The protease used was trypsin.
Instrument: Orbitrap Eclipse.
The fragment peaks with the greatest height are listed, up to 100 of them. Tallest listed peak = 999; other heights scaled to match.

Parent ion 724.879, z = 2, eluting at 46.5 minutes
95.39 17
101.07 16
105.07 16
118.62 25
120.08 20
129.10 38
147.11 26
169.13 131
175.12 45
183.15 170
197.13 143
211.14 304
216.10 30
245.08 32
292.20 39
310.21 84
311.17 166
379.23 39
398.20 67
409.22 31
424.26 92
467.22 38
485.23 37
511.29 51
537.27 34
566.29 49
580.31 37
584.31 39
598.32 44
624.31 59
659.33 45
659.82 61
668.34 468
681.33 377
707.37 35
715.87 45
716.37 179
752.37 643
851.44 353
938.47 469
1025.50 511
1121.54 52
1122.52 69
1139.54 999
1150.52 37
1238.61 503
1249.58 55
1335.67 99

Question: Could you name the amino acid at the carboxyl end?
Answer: R = arginine.

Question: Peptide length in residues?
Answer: Peptide length = 14 residues.

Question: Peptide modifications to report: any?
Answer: No modifications to list.

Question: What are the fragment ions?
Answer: y1 +R = 175.12, y3 +SF = 409.22, y4 +Q = 537.27, y5 +S = 624.31, y6 +G = 681.33, y7 +A = 752.37, y8 +V = 851.44, y9 +S = 938.47, y10 +S = 1025.50, y11 +N = 1139.54, y12 +V = 1238.61, y13 +P = 1335.67, y13²⁺ = 668.34, b2 +LP = 211.14, b3 +V = 310.21, b4 +N = 424.26, b5 +S = 511.29, b6 +S = 598.32, y11-H2O = 1121.54, y11-NH3 = 1122.52, y13-H2O²⁺ = 659.33, y13-NH3²⁺ = 659.82, b3-H2O = 292.20, b6-H2O = 580.31, a2 = 183.15, p-H2O²⁺ = 715.87, p-NH3²⁺ = 716.37, PV-CO internal = 169.13, PV internal = 197.13, SQ internal = 216.10, PVN internal = 311.17, PVNS internal = 398.20, PVNSSV internal = 584.31, Imm-Q = 101.07, Imm-F = 120.08

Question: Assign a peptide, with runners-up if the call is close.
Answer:
1. LPVNSSVAGSQSFR - almost certain, 99%

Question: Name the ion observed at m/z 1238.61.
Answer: The m/z 1238.61 peak is y12, meaning the last 12 residues (VNSSVAGSQSFR), charge 1+.